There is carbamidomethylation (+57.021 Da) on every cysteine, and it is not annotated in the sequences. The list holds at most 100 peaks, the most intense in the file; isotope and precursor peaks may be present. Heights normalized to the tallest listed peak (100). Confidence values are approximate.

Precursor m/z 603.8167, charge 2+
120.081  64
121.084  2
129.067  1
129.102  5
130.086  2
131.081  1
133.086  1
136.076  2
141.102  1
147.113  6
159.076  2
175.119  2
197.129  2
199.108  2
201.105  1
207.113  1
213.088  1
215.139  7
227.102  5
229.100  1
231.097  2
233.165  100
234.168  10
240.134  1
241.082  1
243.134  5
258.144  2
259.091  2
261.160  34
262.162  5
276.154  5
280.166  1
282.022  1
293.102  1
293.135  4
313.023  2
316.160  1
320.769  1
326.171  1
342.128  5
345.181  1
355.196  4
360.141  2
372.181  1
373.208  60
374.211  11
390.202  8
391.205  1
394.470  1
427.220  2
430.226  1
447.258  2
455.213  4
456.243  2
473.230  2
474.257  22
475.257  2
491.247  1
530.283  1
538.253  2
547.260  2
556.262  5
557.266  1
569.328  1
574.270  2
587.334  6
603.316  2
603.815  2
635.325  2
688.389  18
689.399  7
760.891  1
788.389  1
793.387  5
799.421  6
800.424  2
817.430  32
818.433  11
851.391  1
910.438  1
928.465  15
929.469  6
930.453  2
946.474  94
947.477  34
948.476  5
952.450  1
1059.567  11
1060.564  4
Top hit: FLEETLTPEK
Certainty: 0.99
Competing matches: none close
Theoretical neutral mass: 1205.6180 Da
Bonds covered: 9 of 9
Precursor neutral mass: 1205.619 Da
Stretches of unproven order: none
Identified fragments:
120.081	immonium F
121.084	immonium F iso1
129.102	y1-H2O
130.086	y1-NH3
147.113	y1
197.129	internal-TL-H2O
199.108	internal-TP
213.088	internal-ET-H2O
215.139	internal-TL
227.102	internal-PE
231.097	internal-ET
233.165	a2
234.168	a2 iso1
241.082	internal-EE-H2O
243.134	internal-LE
258.144	y2-H2O
259.091	internal-EE
261.160	b2
262.162	b2 iso1
276.154	y2
342.128	internal-EET-H2O
355.196	y3-H2O
360.141	internal-EET
373.208	y3
374.211	y3 iso1
390.202	b3
391.205	b3 iso1
456.243	y4-H2O
474.257	y4
475.257	y4 iso1
530.283	y9^2
569.328	y5-H2O
587.334	y5
603.815	parent^2
688.389	y6
799.421	y7-H2O
800.424	y7-H2O iso1
817.430	y7
818.433	y7 iso1
928.465	y8-H2O
929.469	y8-H2O iso1
946.474	y8
947.477	y8 iso1
948.476	y8 iso2
1059.567	y9
1060.564	y9 iso1

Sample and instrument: The sample was taken from Homo sapiens. These are HCD spectra.